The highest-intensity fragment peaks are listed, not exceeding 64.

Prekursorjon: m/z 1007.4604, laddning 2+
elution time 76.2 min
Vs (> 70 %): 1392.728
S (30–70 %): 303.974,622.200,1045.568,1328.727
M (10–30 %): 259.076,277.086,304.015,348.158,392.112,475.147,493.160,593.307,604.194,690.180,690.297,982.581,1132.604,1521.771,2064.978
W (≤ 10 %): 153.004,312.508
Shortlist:
* M[Oxidation]EDTEPYSPELLSAM[Oxidation]IR, probability 0.90
Modifications: oxidation on M1 and oxidation on M15
Calculated mass: 2012.9071 Da
Mass error: -0.4 ppm
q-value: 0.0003
Protein match: Guanine nucleotide-binding protein G(o) subunit alpha (gnao1a, F8W442)
Organism: Danio rerio
Matched peaks:
mz,ion
593.307,y5
1045.568,y9
1132.604,y10
1392.728,y12
1521.771,y13
277.086,b2
392.112,b3
493.160,b4
622.200,b5
1328.727,y12-CH4SO
259.076,b2-H2O
475.147,b4-H2O
604.194,b5-H2O
348.158,internal PYS

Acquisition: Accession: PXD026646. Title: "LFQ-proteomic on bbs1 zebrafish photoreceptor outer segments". The biological material was derived from Danio rerio. Sample conditions: material: photoreceptor outer segments (retina); genotype: wild type sibling; time: adult, 5 months; extract: sucrose gradient enriched outer segments. Protein digestion was performed with trypsin. Run on Q Exactive HF, fragmented with HCD.